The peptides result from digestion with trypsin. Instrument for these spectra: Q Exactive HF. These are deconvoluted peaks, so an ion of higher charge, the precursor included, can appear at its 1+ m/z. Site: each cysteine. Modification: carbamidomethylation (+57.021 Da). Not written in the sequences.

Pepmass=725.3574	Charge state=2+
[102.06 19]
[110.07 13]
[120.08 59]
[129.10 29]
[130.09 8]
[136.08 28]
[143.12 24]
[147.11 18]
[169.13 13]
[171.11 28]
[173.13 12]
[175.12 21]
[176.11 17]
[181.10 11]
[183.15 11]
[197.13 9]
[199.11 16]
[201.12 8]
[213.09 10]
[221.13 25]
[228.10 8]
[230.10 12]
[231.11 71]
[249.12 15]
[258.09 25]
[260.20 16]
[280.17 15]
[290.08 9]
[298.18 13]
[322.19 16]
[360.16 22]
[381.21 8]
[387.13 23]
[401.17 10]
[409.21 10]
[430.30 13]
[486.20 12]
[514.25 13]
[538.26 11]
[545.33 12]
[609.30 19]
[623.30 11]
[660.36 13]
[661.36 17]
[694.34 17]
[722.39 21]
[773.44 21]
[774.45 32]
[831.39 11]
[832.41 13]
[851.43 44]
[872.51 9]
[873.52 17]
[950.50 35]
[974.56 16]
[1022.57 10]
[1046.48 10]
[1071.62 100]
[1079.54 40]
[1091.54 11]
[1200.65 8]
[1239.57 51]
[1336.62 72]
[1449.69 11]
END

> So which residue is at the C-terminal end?
It is arginine (R).

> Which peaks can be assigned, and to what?
y1 175.12, y2 322.19, y4 538.26, y5 609.30, y6 722.39, y7 851.43, y8 950.50, y9 1079.54, y10 1239.57, y11 1336.62, a2 183.15, internal-PCE 387.13, internal-PCEV 486.20, immonium E 102.06, immonium F 120.08

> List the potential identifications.
1) IPCEVELASEFR	99%

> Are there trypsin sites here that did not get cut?
There are none.

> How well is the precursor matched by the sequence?
Calculated m/z: 725.3558; error: +2.3 ppm.

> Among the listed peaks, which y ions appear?
y1, y2, y4, y5, y6, y7, y8, y9, y10 and y11.